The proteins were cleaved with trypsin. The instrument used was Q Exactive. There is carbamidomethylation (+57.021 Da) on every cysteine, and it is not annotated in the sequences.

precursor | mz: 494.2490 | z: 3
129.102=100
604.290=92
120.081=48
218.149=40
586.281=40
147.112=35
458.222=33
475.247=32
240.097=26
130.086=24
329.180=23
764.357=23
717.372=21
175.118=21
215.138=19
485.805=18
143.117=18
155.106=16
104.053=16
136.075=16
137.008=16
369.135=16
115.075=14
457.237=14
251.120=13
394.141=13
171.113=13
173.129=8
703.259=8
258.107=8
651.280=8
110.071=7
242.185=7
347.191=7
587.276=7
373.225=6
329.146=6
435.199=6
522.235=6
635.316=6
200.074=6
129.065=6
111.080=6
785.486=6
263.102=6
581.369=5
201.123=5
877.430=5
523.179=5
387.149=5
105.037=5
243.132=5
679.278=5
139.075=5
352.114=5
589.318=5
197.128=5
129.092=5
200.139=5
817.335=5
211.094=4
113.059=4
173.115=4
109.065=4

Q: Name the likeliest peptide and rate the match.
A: IKMFDELEQEAK
Est. probability: 0.99
Close rivals: n/a

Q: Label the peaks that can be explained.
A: 147.112 = y1, 218.149 = y2, 347.191 = y3, 475.247 = y4, 604.290 = y5, 717.372 = y6, 242.185 = b2, 373.225 = b3, 635.316 = b5, 764.357 = b6, 129.102 = y1-H2O, 130.086 = y1-NH3, 200.139 = y2-H2O, 201.123 = y2-NH3, 329.180 = y3-H2O, 457.237 = y4-H2O, 458.222 = y4-NH3, 586.281 = y5-H2O, 215.138 = internal EL-CO, 240.097 = internal EQ-H2O, 243.132 = internal EL, 258.107 = internal EQ, 263.102 = internal FD, 329.146 = internal QEA, 369.135 = internal EQE-H2O, 387.149 = internal EQE, 394.141 = internal MFD, 522.235 = internal KMFD, 523.179 = internal MFDE, 104.053 = immonium M, 120.081 = immonium F